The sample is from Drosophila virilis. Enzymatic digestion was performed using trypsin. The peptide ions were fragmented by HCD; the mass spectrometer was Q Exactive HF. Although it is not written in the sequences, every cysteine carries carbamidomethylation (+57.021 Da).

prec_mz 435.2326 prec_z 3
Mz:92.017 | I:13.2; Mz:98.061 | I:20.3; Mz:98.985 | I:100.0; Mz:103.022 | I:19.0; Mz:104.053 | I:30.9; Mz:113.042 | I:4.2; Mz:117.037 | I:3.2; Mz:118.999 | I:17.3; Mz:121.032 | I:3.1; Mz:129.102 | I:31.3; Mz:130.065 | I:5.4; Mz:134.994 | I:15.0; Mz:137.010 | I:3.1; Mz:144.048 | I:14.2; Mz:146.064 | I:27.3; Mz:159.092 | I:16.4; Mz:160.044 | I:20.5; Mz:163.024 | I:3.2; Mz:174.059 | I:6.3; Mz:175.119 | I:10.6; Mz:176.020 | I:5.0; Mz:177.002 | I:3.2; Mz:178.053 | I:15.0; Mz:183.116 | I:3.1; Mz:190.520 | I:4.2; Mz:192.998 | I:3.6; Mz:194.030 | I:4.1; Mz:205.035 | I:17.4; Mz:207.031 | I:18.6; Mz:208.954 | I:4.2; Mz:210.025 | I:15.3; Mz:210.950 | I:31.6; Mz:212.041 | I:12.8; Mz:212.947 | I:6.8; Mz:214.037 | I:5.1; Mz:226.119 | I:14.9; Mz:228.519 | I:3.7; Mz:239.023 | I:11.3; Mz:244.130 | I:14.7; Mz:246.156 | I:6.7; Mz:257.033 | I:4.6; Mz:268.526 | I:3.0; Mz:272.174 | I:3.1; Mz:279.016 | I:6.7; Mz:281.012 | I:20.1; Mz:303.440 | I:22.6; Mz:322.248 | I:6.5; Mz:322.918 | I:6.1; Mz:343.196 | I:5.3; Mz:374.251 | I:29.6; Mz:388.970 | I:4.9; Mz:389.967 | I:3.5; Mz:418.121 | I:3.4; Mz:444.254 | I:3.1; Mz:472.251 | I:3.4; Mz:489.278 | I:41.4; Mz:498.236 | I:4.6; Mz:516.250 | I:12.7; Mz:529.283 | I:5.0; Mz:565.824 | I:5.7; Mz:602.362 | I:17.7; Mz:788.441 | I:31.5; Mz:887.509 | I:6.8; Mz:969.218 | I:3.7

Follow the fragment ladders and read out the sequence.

Precursor m/z 435.2326 at 3+ works out to 1302.676 Da neutral mass.

y series | from C-terminus | start H2O + H+ (19.018):
y1 175.119: +156.101 = R
y2 246.156: +71.037 = A
y3 374.251: +128.095 = K
y4 489.278: +115.027 = D
y5 602.362: +113.084 = L/I
y6 788.441: +186.079 = W
y7 887.509: +99.068 = V
Going from the last y ion to the whole peptide (MH+): 416.17 = residues not identified by this step

The b ions, taken from the N-terminus, build up from a proton (1.007):
b1 174.059: +173.052 = M with the terminal +42.01
b 516.250: +342.191 = perhaps R + W (order unknown)

Joining the ladders at b 174.059 and y 887.509: 243.12 = perhaps D + K, or R + S (order unknown)

Partial sequence: (ac)-M<243.12>VWLDKAR. Mass does not tell L from I, so L stands for either.

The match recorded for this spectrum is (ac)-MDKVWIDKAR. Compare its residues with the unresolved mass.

DK weighs 243.122, for the gap of 243.12.
Peptide mass: 1302.675 Da (calculated).

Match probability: 0.99
Fragment assignments:
175.119: y1
246.156: y2
374.251: y3
489.278: y4
602.362: y5
788.441: y6
887.509: y7
565.824: y9^2
174.059: b1
516.250: b4
472.251: y4-17
498.236: b4-18
146.064: a1
343.196: internal DKV
104.053: imm M
159.092: imm W